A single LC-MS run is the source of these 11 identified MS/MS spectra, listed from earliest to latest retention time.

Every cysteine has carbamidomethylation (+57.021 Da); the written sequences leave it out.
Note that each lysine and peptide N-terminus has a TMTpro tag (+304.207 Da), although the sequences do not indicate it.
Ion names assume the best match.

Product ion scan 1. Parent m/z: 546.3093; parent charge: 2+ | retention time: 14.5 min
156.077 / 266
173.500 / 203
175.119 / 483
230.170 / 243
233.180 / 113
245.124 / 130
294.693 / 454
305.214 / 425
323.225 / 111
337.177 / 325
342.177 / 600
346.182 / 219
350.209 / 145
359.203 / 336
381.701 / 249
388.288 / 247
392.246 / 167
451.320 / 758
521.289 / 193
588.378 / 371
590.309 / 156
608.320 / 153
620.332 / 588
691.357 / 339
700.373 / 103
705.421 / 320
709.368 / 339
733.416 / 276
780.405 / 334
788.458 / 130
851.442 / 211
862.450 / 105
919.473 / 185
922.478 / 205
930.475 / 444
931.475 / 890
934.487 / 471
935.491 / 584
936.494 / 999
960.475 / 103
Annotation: y1+ (175.12); y2-NH3+ (245.12); tag ion (305.21); y3-NH3+ (342.18); y3+ (359.20); b1+ (392.25); b4+ (620.33); y7+ (700.37); a5+ (705.42); b5+ (733.42)
Leading candidate: SGNGIPSR
Confidence: 95%
Monoisotopic mass: 1090.6056 Da; Explained intensity: 26%; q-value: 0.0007; Neutral mass: 1090.604 Da; Stretches of unproven order: G2-G4, P6-S7
Likely also present: SESTAAAEHK/3 at m/z 546.97, with y1+ (451.32); b2+ (521.29); y2+ (588.38); b3+ (608.32); b4+ (709.37); b5+ (780.41); y4+ (788.46); b6+ (851.44); b7+ (922.48)

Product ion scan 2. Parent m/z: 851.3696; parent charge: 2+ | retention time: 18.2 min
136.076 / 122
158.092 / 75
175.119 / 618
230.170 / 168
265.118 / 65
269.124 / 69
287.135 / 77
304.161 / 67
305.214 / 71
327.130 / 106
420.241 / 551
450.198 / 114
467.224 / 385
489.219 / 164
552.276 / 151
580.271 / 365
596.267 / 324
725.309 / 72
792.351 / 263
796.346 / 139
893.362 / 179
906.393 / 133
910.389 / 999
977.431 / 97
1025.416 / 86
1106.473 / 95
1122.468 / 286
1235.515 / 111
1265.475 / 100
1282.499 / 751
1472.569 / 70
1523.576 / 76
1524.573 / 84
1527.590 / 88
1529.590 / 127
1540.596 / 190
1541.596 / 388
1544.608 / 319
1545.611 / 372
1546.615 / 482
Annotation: imm Y (136.08); y1-NH3+ (158.09); y1+ (175.12); y2-NH3+ (287.14); y2+ (304.16); tag ion (305.21); internal PDN (327.13); b1+ (420.24); y3-NH3+ (450.20); y3+ (467.22); a2+ (552.28); b2+ (580.27); y4+ (596.27); y5+ (725.31); b4+ (792.35); y6+ (796.35); y7-NH3+ (893.36); b5+ (906.39); y7+ (910.39); b6+ (977.43); y8+ (1025.42); b7+ (1106.47); y9+ (1122.47); b8+ (1235.52); y10-NH3+ (1265.48); y10+ (1282.50)
Leading candidate: DCPDNAEEYER
Confidence: 99%
Monoisotopic mass: 1700.7273 Da; Explained intensity: 70%; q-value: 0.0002; Neutral mass: 1700.725 Da; Stretches of unproven order: none

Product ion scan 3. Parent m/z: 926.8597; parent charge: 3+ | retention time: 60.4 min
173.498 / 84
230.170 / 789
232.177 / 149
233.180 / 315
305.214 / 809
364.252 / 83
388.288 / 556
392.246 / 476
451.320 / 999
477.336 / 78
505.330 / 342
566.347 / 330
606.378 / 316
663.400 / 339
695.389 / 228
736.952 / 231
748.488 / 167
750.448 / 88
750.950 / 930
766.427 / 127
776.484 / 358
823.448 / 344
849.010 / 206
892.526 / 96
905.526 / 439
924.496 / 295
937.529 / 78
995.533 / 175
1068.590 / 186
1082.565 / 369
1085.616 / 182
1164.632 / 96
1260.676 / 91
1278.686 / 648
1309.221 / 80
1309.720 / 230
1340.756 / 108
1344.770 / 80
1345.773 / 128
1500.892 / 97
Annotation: tag ion (305.21); a1+ (364.25); b1+ (392.25); y1+ (451.32); a2+ (477.34); b2+ (505.33); y2+ (566.35); b3+ (606.38); b4+ (663.40); y3+ (695.39); a5+ (748.49); b8++ (750.95); y4+ (766.43); b5+ (776.48); y5+ (823.45); b10++ (849.01); b11++ (892.53); b6+ (905.53); y6+ (924.50); y12++ (937.53); y7+ (995.53); b7+ (1068.59); y8+ (1082.57); b17++ (1164.63); y10-H2O+ (1260.68); y10+ (1278.69); b8+ (1500.89)
Leading candidate: SLTGIEYKPVSATGAEDK
Confidence: 99%
Monoisotopic mass: 2777.5633 Da; Explained intensity: 74%; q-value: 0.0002; Neutral mass: 2777.557 Da; Stretches of unproven order: P9-V10

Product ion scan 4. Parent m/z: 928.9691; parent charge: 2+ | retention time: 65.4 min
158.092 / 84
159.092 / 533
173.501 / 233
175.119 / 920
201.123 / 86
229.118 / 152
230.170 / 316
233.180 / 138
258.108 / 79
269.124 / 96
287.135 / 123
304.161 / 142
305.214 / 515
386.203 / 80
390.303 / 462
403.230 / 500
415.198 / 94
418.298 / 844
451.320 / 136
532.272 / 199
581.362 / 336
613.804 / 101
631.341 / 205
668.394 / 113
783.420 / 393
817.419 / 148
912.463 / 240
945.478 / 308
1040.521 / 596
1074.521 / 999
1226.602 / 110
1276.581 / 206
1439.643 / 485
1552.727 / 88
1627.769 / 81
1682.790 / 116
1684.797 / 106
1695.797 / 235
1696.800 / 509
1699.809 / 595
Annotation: y1-NH3+ (158.09); imm W (159.09); y1+ (175.12); internal VE-CO (201.12); internal VE (229.12); internal EQ (258.11); y2-NH3+ (287.14); y2+ (304.16); tag ion (305.21); y3-NH3+ (386.20); a1+ (390.30); y3+ (403.23); internal WVE (415.20); b1+ (418.30); y4+ (532.27); b2+ (581.36); y5+ (631.34); b3+ (668.39); b4+ (783.42); y6+ (817.42); b5+ (912.46); y7+ (945.48); b6+ (1040.52); y8+ (1074.52); b7+ (1226.60); y10+ (1276.58); y11+ (1439.64)
Leading candidate: LYSDEQWVEVER
Confidence: 99%
Monoisotopic mass: 1855.9277 Da; Explained intensity: 77%; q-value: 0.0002; Neutral mass: 1855.924 Da; Stretches of unproven order: none

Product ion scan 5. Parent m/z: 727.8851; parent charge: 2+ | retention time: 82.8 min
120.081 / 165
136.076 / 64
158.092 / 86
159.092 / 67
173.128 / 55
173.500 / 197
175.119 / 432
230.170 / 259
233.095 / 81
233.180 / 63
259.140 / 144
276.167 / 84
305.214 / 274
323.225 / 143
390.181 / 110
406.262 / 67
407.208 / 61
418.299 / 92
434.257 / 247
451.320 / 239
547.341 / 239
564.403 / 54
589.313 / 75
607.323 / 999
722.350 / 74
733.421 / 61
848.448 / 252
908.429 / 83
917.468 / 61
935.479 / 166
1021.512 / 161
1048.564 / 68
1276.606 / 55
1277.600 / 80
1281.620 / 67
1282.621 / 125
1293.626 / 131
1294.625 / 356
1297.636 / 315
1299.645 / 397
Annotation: y1-NH3+ (158.09); imm W (159.09); y1+ (175.12); internal MT (233.10); y2-NH3+ (259.14); y2+ (276.17); tag ion (305.21); y3-NH3+ (390.18); a1+ (406.26); y3+ (407.21); b1+ (434.26); b2+ (547.34); y5-H2O+ (589.31); y5+ (607.32); y6+ (722.35); b3+ (733.42); b4+ (848.45); y7+ (908.43); b5-H2O+ (917.47); b5+ (935.48); y8+ (1021.51); b6+ (1048.56)
Leading candidate: ELWDSIMTR
Confidence: 99%
Monoisotopic mass: 1453.7560 Da; Explained intensity: 58%; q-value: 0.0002; Neutral mass: 1453.756 Da; Stretches of unproven order: none

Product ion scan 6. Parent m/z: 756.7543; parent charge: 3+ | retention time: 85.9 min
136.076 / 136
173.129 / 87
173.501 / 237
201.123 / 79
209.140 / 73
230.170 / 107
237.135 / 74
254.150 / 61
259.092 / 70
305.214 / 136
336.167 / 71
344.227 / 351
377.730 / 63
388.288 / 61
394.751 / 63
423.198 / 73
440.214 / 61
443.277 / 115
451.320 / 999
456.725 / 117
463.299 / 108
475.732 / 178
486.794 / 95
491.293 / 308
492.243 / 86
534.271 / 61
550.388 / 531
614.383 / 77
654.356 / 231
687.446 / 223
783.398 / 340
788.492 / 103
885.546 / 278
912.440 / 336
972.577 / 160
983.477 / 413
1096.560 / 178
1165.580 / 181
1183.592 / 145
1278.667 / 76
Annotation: imm Y (136.08); internal LS-CO (173.13); internal LS (201.12); internal HV-CO (209.14); internal HV (237.14); internal EE (259.09); tag ion (305.21); internal PTH (336.17); y3++ (344.23); y4++ (394.75); internal SPTH (423.20); y5++ (443.28); y1+ (451.32); a1+ (463.30); y6++ (486.79); b1+ (491.29); y2+ (550.39); b2+ (654.36); y3+ (687.45); b3+ (783.40); y4+ (788.49); y5+ (885.55); b4+ (912.44); y6+ (972.58); b5+ (983.48); b6+ (1096.56); b7-H2O+ (1165.58); b7+ (1183.59); b8-H2O+ (1278.67)
Leading candidate: WYEEALSISPTHVK
Confidence: 99%
Monoisotopic mass: 2267.2447 Da; Explained intensity: 84%; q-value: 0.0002; Neutral mass: 2267.241 Da; Stretches of unproven order: none

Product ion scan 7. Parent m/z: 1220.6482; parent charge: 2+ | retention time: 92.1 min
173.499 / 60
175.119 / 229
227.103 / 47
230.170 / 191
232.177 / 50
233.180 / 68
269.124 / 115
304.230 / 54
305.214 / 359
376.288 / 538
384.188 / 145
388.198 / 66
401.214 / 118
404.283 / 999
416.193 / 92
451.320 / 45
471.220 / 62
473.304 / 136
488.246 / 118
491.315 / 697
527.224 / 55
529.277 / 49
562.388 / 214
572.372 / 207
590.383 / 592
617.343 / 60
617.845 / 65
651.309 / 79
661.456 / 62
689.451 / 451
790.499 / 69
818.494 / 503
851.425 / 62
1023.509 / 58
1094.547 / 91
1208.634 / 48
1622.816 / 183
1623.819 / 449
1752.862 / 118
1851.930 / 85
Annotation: y1+ (175.12); internal EP (227.10); internal PGN (269.12); tag ion (305.21); a1+ (376.29); y3-NH3+ (384.19); y3+ (401.21); b1+ (404.28); internal PGNF (416.19); y4-NH3+ (471.22); b2-H2O+ (473.30); y4+ (488.25); b2+ (491.32); internal PGNFI (529.28); a3+ (562.39); b3-H2O+ (572.37); b3+ (590.38); y5+ (651.31); a4+ (661.46); b4+ (689.45); a5+ (790.50); b5+ (818.49); y7+ (851.43); y9+ (1023.51); y10+ (1094.55); y15+ (1622.82)
Leading candidate: VSVVEPGNFIAATSLYSPER
Confidence: 90%
Monoisotopic mass: 2439.2970 Da; Explained intensity: 82%; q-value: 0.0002; Neutral mass: 2439.282 Da; Stretches of unproven order: P6-I10, A12-T13, S14-L15, P18-E19

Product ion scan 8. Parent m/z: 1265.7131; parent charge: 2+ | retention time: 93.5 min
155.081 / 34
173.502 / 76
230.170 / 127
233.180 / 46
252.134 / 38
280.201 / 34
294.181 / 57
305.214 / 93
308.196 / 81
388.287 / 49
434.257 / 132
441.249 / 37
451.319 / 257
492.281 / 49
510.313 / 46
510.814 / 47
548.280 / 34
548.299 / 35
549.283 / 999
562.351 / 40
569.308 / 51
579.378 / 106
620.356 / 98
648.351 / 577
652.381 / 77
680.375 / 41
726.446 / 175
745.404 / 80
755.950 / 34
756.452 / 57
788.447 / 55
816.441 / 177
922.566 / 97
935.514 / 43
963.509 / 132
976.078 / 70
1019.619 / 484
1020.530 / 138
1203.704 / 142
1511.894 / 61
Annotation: internal GP (155.08); internal GPP (252.13); internal PPV (294.18); tag ion (305.21); internal PPL (308.20); b1+ (434.26); internal PPVF (441.25); y1+ (451.32); internal PPLPS (492.28); b2+ (549.28); y2-NH3+ (562.35); internal PPVFQ (569.31); y2+ (579.38); a3+ (620.36); b3+ (648.35); y3+ (726.45); b4+ (745.40); y11++ (755.95); y11++ isotope (756.45); a5+ (788.45); b5+ (816.44); y5+ (922.57); a6+ (935.51); b6+ (963.51); y6+ (1019.62); b7+ (1020.53); y8+ (1203.70)
Leading candidate: EDVPAFGPPLPSPPVFQK
Confidence: 99%
Monoisotopic mass: 2529.4128 Da; Explained intensity: 85%; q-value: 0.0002; Neutral mass: 2529.412 Da; Stretches of unproven order: P8-L10, P11-S12, P14-V15

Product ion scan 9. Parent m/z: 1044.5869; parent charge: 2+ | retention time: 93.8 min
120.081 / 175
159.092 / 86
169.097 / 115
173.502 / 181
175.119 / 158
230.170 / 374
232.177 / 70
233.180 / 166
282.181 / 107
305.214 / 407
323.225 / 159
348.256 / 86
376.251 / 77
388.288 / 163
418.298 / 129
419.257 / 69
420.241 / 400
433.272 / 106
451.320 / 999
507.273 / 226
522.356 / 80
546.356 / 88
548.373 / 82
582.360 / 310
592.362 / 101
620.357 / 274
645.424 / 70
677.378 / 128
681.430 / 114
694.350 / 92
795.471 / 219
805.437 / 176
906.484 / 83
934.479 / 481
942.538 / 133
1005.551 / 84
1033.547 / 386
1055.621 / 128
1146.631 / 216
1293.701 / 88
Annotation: imm F (120.08); tag ion (305.21); b1+ (420.24); y1+ (451.32); b2+ (507.27); y2+ (582.36); a3+ (592.36); b3+ (620.36); b4+ (677.38); y3+ (681.43); y4+ (795.47); b5+ (805.44); a6+ (906.48); b6+ (934.48); y5+ (942.54); a7+ (1005.55); b7+ (1033.55); y6+ (1055.62); b8+ (1146.63); b9+ (1293.70)
Leading candidate: DSLGQEVLFNVMK
Confidence: 99%
Monoisotopic mass: 2087.1582 Da; Explained intensity: 68%; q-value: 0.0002; Neutral mass: 2087.159 Da; Stretches of unproven order: none

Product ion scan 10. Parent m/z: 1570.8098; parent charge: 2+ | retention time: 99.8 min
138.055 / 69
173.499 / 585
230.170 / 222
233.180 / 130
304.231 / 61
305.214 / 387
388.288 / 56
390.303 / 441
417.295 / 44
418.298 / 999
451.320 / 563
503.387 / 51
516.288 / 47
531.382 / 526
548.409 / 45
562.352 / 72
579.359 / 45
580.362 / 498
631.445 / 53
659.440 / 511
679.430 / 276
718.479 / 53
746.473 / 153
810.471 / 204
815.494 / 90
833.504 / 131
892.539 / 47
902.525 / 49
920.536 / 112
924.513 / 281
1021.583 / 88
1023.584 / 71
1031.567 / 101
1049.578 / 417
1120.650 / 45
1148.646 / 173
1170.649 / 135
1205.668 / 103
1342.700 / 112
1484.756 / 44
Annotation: tag ion (305.21); a1+ (390.30); b1+ (418.30); y1+ (451.32); a2+ (503.39); b2+ (531.38); y2-H2O+ (562.35); y2+ (580.36); a3+ (631.45); b3+ (659.44); y3+ (679.43); a4+ (718.48); b4+ (746.47); y4+ (810.47); b5-H2O+ (815.49); b5+ (833.50); a6+ (892.54); b6-H2O+ (902.53); b6+ (920.54); y5+ (924.51); a7+ (1021.58); y6+ (1023.58); b7-H2O+ (1031.57); b7+ (1049.58); a8+ (1120.65); b8+ (1148.65); y7+ (1170.65); b9+ (1205.67); y9+ (1342.70)
Leading candidate: ILQSSSEVGYDAMLGDFVNMVEK
Confidence: 99%
Monoisotopic mass: 3139.6067 Da; Explained intensity: 83%; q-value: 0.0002; Neutral mass: 3139.605 Da; Stretches of unproven order: Y10-L14, G15-D16

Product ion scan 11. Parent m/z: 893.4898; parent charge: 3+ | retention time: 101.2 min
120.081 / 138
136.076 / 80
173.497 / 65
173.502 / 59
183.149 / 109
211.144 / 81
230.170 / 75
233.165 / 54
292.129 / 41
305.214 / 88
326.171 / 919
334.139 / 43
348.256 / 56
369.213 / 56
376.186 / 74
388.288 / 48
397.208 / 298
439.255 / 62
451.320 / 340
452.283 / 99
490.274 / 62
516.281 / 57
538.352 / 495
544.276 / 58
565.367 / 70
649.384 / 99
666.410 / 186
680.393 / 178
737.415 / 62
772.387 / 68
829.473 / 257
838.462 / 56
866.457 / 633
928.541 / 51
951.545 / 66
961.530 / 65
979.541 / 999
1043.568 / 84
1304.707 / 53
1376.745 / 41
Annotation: imm F (120.08); imm Y (136.08); internal LP-CO (183.15); internal LP (211.14); internal YQ (292.13); tag ion (305.21); internal PLD (326.17); internal DAF (334.14); internal FID (376.19); internal GELP (397.21); internal LPLD (439.26); y1+ (451.32); b1+ (452.28); y2+ (538.35); internal PLDAF (544.28); b2+ (565.37); y3-NH3+ (649.38); y3+ (666.41); b3+ (680.39); b4+ (737.42); y4+ (829.47); a5+ (838.46); b5+ (866.46); y5+ (928.54); a6+ (951.55); b6-H2O+ (961.53); b6+ (979.54); y6+ (1043.57); b9+ (1304.71)
Leading candidate: FLDGELPLDAFIDVYQSK
Confidence: 99%
Monoisotopic mass: 2677.4500 Da; Explained intensity: 90%; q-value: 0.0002; Neutral mass: 2677.448 Da; Stretches of unproven order: P7-D9, A10-I12

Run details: The sample under study is from Rattus norvegicus. Sample conditions: material: whole brain. Protease: trypsin. Spectra from Orbitrap Fusion, fragmentation method HCD.